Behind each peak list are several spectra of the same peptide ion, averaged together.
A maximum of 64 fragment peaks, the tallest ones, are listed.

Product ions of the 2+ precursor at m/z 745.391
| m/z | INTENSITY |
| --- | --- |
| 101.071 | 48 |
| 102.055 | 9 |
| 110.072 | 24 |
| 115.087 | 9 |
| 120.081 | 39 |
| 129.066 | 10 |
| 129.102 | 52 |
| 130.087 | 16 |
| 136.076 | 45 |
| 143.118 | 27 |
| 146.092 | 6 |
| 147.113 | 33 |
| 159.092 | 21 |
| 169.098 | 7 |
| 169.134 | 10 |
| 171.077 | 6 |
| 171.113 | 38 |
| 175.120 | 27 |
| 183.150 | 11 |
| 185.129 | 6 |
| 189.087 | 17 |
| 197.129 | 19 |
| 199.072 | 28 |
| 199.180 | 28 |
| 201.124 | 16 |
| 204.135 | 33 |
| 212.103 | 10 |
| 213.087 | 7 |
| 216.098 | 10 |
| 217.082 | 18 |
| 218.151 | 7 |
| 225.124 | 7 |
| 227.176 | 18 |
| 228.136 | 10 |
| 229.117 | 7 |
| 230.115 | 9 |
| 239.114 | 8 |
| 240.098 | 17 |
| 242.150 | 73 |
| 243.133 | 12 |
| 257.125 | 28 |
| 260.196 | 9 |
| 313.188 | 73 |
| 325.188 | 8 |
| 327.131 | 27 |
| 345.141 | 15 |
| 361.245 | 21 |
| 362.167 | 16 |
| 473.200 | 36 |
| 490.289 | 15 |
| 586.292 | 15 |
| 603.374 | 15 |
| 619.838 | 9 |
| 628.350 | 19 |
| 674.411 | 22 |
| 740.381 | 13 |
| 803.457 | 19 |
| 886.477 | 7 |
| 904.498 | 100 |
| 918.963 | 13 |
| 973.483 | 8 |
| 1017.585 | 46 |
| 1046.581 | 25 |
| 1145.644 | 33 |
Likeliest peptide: DTQQITEALETIK [confident]
PTMs: none
Matched intensity: 44%
Residues the ladder does not order: D1-T2
Interpreted peaks: 101.071 = immonium Q, 102.055 = immonium E, 129.102 = y1-H2O, 130.087 = y1-NH3, 147.113 = y1, 189.087 = a2, 199.072 = b2-H2O, 217.082 = b2, 260.196 = y2, 327.131 = b3-H2O, 345.141 = b3, 361.245 = y3, 473.200 = b4, 490.289 = y4, 586.292 = b5, 603.374 = y5, 628.350 = y11-H2O^2, 674.411 = y6, 803.457 = y7, 904.498 = y8, 1017.585 = y9, 1145.644 = y10

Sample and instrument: Species: Escherichia coli. Precursor fragmentation: HCD.